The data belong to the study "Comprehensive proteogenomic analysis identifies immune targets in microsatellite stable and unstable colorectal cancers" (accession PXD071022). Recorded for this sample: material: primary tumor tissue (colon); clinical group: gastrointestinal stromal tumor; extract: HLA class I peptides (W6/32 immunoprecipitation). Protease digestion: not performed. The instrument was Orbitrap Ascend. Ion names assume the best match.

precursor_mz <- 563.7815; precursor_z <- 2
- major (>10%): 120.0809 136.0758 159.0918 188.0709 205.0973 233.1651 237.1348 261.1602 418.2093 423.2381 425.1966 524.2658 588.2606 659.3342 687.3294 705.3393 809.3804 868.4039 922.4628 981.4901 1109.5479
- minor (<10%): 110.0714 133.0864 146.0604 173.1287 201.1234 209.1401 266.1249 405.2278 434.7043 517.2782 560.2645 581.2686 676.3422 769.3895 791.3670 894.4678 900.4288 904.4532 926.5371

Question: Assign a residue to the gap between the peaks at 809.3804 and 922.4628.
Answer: Delta = 113.0824; match: leucine or isoleucine (L/I) (residue mass 113.0841).

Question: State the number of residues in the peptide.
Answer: 9 residues in total.

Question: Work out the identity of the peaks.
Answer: y1 +W = 205.10, b2 +HQ = 266.12, b5 +LDS = 581.27, b7 +ID = 809.38, b8 +L = 922.46, b6-H2O = 676.34, b7-H2O = 791.37, b8-H2O = 904.45, a8 = 894.47, imm. H = 110.07, imm. W = 159.09

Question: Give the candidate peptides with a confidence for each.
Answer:
#1 HQLDSIDLW | 0.99

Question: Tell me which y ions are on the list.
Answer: y1.

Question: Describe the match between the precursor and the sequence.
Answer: The expected m/z is 563.7800, making the error +2.6 ppm.